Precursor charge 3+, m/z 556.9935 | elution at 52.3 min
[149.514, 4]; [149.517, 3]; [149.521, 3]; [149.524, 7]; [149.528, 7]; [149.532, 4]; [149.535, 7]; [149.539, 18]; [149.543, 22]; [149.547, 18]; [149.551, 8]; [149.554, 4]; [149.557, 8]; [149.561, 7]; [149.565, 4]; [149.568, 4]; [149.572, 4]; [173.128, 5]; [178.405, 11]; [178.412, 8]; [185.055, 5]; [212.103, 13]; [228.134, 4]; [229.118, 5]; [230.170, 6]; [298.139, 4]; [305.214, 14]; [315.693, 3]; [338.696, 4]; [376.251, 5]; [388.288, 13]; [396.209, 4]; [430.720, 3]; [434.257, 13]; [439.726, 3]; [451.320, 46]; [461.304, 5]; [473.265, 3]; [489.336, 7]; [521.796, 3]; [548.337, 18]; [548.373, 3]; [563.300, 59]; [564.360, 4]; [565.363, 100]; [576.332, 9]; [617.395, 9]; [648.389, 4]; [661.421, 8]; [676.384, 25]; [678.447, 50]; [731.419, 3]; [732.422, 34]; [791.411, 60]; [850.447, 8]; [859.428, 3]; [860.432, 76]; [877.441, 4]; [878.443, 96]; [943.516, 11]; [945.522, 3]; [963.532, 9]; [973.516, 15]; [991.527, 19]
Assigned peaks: {"451.320": "y1 +K[+304.2071]", "565.363": "y2 +N", "678.447": "y3 +L", "434.257": "b1 +[+304.2071]-E", "563.300": "b2 +E", "676.384": "b3 +I", "791.411": "b4 +D", "878.443": "b5 +S", "991.527": "b6 +I", "548.337": "y2-17", "661.421": "y3-17", "860.432": "b5-18", "973.516": "b6-18", "648.389": "a3", "850.447": "a5", "963.532": "a6", "228.134": "internal LN", "229.118": "internal ID", "305.214": "intact tag"}
Call: [+304.2071]-EEIDSILNK[+304.2071] - confident
Modified residues: a TMTpro tag on the N-terminus and a TMTpro tag on K9 | Formula: C61[13C]14H127N13[15N]4O24 | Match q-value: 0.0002 | Protein match: Spermine synthase (SMS, P52788) | Location: 84-92 | Taxon: Homo sapiens | Observed mass: 1667.959 Da | Order not fixed by the main ion series: none

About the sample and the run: The biological material was derived from Homo sapiens. Digestion: trypsin. Acquired on Orbitrap Fusion Lumos with HCD.